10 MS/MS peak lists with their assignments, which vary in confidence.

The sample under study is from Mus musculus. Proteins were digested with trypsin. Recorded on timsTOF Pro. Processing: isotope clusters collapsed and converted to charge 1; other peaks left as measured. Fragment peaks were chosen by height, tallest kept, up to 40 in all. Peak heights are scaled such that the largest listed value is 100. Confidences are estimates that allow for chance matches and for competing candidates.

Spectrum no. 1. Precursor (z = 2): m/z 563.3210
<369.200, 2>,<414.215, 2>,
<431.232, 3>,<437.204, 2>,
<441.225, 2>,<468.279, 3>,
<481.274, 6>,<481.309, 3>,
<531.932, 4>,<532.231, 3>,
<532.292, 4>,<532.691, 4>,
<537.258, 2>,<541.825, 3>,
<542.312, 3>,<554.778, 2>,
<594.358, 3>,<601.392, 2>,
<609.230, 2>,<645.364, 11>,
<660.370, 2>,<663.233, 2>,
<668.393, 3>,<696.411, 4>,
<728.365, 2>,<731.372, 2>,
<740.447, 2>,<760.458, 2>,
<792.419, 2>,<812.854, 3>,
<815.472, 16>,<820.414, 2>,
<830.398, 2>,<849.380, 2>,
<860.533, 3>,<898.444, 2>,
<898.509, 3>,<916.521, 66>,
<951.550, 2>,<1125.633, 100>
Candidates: unknown
Neutral mass: 1124.627 Da

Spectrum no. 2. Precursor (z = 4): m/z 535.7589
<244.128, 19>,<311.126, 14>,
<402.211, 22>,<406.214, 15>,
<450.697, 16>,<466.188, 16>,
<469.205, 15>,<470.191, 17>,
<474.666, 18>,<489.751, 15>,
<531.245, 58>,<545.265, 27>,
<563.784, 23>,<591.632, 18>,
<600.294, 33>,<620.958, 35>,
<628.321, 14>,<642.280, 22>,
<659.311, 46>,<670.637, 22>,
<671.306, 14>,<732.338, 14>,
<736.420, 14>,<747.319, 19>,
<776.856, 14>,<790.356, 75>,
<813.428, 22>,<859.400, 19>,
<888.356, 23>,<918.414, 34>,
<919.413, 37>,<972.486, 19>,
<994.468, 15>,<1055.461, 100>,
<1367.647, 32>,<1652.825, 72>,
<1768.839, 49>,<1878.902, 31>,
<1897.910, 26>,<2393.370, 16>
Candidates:
* IMQDKDQLIHQMQEGT[Dehydrated]SR	low
* IMQDKDQLIHQMQEGTS[Dehydrated]R	very low
The doubt is over which residue is modified.
From protein: Tektin-5 (Tekt5, G5E8A8)
Neutral mass: 2139.006 Da
Assigned peaks (first sequence): DK internal (244.128), y4 (402.211), y5 (531.245), y6-NH3 (642.280), y6 (659.311), y7 (790.356), b7 (859.400), y8 (918.414), y8 M+1 (919.413), b8 (972.486), y9 (1055.461), y14 (1652.825), b16 (1878.902)

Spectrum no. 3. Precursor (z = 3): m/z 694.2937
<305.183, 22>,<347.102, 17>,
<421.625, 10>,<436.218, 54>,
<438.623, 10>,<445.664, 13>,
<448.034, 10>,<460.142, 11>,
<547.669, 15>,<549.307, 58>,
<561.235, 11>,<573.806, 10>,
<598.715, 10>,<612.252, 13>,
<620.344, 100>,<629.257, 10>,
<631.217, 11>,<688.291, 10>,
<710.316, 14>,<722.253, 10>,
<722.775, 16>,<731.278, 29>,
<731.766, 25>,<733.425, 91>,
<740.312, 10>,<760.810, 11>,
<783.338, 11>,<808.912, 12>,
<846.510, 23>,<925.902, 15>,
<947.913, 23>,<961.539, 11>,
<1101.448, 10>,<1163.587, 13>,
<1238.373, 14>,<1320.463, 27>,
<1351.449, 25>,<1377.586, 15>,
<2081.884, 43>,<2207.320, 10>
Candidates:
* ADC[Carbamidomethyl]TITM[Oxidation]ADSDLLALMTGK, carrying a calcium ion in place of two protons (+37.947 Da) at an undetermined site	fairly high
From protein: Sterol carrier protein 2 (Scp2, P32020)
Neutral mass: 2079.859 Da
Assigned peaks: y3 (305.183), b3 (347.102), y4 (436.218), y5 (549.307), b5 (561.235), y6 (620.344), parent-H2O^3 (688.291), y13^2 (710.316), y7 (733.425), y8 (846.510), y17^2 (947.913), y9 (961.539)

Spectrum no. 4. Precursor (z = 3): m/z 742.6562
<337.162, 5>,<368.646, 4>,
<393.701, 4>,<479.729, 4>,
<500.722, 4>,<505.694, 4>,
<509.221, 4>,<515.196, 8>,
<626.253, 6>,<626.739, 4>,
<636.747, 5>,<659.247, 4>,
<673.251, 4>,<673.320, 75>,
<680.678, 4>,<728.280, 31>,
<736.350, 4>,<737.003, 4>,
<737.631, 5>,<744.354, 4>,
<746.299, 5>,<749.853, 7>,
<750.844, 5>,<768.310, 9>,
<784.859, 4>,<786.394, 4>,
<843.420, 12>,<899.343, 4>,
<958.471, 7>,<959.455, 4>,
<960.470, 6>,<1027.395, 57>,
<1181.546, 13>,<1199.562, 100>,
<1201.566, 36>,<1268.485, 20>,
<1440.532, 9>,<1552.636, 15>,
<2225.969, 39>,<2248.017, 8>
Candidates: none found
Neutral mass: 2224.947 Da

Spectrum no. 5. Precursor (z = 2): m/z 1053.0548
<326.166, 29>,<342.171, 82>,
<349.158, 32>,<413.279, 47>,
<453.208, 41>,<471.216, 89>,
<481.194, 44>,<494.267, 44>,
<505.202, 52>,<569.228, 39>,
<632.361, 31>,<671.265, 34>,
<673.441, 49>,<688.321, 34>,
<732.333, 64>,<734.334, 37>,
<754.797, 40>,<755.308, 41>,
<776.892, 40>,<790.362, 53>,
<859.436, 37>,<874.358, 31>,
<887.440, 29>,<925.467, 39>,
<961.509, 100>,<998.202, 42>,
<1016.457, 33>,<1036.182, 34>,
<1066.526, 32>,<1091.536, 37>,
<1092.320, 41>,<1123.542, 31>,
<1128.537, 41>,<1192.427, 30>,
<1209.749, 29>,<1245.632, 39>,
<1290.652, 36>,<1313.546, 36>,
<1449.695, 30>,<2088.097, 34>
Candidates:
* NINENFGPNTEIHLVPILA	low
Neutral mass: 2104.095 Da
Assigned peaks: b3 (342.171), y4 (413.279), b4-H2O (453.208), b4 (471.216), b6 (732.333)

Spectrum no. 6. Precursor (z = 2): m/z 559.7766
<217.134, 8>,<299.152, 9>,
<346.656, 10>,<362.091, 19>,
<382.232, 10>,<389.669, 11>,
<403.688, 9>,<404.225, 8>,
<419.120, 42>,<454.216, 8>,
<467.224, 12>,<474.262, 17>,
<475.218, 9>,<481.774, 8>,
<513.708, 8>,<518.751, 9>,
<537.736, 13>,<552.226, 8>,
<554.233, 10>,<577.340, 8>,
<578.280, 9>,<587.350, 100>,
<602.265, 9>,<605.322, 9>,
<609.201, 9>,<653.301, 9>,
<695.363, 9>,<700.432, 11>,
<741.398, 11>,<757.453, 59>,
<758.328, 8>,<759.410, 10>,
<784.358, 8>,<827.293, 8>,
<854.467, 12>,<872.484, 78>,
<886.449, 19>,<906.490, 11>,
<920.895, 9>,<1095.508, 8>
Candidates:
* DMDGIIAEVR	high
Molecular formula: C46H79N13O17S
Monoisotopic mass: 1117.5438 Da
Error: -4.6 ppm
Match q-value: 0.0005
From protein: Keratin, type II cytoskeletal 8 (Krt8, P11679)
Neutral mass: 1117.539 Da
Assigned peaks: b4 (419.120), y4 (474.262), y5 (587.350), y6 (700.432), y7 (757.453), y8-H2O (854.467), y8 (872.484)

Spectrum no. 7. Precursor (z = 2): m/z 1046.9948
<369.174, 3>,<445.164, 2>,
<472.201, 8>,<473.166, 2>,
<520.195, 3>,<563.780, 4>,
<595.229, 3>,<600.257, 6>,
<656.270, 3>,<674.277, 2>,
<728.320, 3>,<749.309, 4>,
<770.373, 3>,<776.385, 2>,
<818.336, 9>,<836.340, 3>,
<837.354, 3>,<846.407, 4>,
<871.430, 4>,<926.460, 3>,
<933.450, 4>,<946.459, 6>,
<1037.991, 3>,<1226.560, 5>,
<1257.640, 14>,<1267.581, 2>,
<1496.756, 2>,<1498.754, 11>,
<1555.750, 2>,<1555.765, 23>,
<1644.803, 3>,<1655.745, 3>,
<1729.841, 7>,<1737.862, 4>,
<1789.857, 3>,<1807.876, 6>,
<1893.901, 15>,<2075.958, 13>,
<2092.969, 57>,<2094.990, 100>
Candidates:
* AEYSSGPGSPLTGNAATEEVR	fairly high
Molecular formula: C87H137N25O35
Monoisotopic mass: 2091.9709 Da
Error: +2.0 ppm
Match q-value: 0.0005
From protein: Collagen alpha-1(XII) chain (Col12a1, Q60847)
Neutral mass: 2091.975 Da
Assigned peaks: b6 (595.229), b7-H2O (674.277), b8 (749.309), b9-H2O (818.336), b9 (836.340), y8-H2O (871.430), y9 (946.459), parent-H2O^2 (1037.991), y12 (1257.640), y15 (1498.754), y16 (1555.765), y18 (1729.841), parent (2092.969)

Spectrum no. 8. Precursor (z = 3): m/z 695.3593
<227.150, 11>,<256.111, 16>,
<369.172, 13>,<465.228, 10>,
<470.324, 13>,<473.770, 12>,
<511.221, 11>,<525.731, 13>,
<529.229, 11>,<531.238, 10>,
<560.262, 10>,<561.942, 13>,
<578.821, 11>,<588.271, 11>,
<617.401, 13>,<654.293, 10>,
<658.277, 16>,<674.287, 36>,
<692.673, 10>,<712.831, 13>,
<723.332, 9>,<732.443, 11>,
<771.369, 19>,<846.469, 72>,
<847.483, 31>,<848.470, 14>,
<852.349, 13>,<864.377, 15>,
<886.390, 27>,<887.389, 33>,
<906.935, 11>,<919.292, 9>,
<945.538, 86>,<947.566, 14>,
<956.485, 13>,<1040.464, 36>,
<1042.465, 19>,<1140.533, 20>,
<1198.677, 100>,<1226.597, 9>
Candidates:
* YHVEELDPGVVDNFPLLK	fairly high
Molecular formula: C97H146N22O29
Monoisotopic mass: 2083.0626 Da
Error: -3.1 ppm
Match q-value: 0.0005
From protein: Glutathione S-transferase A3 (Gsta3, P30115)
Neutral mass: 2083.056 Da
Assigned peaks: y5 (617.401), b5 (658.277), b6 (771.369), y7 (846.469), b7 (886.390), y8 (945.538), b9 (1040.464), y11 (1198.677)

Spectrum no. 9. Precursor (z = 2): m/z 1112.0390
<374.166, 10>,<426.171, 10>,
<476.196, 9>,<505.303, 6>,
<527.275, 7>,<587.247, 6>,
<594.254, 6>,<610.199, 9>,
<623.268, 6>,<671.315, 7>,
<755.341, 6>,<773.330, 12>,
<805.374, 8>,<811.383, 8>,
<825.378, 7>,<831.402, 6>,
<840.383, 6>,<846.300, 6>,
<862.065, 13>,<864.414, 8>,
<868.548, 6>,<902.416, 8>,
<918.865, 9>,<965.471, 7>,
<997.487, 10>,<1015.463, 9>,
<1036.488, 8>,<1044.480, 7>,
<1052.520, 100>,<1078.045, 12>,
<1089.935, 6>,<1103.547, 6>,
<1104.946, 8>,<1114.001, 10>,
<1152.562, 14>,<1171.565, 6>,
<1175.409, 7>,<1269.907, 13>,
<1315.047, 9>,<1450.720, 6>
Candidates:
* ASASGSGPASELGVPGQVDFYAR	fairly high
Molecular formula: C96H147N27O34
Monoisotopic mass: 2222.0604 Da
Error: +1.4 ppm
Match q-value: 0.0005
From protein: [Pyruvate dehydrogenase (acetyl-transferring)] kinase isozyme 1, mitochondrial (Pdk1, Q8BFP9)
Neutral mass: 2222.063 Da
Assigned peaks: b5 (374.166), y5 (671.315), b10-H2O (755.341), b10 (773.330), y20^2 (997.487), b12 (1015.463), y9 (1052.520), b14 (1171.565), y13 (1450.720)

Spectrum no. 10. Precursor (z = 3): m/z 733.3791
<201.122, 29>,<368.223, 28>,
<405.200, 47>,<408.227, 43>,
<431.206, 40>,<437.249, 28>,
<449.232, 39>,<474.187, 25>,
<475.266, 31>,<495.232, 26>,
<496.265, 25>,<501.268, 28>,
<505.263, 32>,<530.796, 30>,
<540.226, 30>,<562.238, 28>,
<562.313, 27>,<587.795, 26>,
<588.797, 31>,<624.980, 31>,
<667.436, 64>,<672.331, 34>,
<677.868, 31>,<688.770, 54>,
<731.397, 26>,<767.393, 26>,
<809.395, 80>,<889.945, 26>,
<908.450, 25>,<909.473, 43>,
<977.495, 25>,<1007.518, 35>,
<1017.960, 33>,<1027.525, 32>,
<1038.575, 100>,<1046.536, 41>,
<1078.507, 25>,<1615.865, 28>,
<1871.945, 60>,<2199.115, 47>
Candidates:
* N[Deamidated]LVEQHIQDIVVHYTFNK	low
* NLVEQHIQ[Deamidated]DIVVHYTFNK	very low
* NLVEQ[Deamidated]HIQDIVVHYTFNK	very low
The doubt is over which residue is modified.
From protein: Dolichyl-diphosphooligosaccharide--protein glycosyltransferase subunit 1 (Rpn1, Q91YQ5)
Neutral mass: 2197.115 Da
Assigned peaks (first sequence): a2 (201.122), y6^2 (405.200), y3 (408.227), b10-NH3^2 (587.795), y5 (672.331), y6 (809.395), y7 (908.450), y8 (1007.518), b9 (1078.507)